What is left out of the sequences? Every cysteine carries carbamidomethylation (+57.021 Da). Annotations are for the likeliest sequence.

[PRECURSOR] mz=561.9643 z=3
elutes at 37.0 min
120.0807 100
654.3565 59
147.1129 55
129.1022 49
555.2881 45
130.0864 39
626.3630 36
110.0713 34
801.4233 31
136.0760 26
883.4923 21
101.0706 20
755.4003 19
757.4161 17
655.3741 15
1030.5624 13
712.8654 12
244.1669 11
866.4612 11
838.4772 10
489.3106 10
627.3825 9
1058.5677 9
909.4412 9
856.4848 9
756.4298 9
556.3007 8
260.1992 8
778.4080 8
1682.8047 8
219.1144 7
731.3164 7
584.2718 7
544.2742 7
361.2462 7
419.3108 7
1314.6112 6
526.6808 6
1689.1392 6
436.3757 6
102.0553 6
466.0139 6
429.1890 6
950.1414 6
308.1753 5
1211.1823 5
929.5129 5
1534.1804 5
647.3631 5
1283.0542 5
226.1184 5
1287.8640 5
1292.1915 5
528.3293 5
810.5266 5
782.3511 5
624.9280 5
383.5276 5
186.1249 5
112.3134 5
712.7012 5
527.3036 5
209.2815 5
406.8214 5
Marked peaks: 101.07 [immonium Q]; 102.06 [immonium E]; 110.07 [immonium H]; 120.08 [immonium F]; 129.10 [y1-H2O]; 130.09 [y1-NH3]; 147.11 [y1]; 260.20 [y2]; 361.25 [y3]; 489.31 [y4]; 555.29 [b4]; 556.30 [parent-NH3+++]; 626.36 [y5]; 654.36 [b5]; 755.40 [y6]; 801.42 [b6]
Possible identities: {"(+42.01)-LRENVFQEHQTLK": 0.99}
Calculated monoisotopic mass: 1682.8740 Da
Matched intensity: 59%
Protein match: Src substrate cortactin (CTTN, Q14247)
Observed mass: 1682.871 Da

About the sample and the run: The sample analysed here came from Homo sapiens. Enzyme used for proteolysis: trypsin. Ion dissociation was performed by HCD.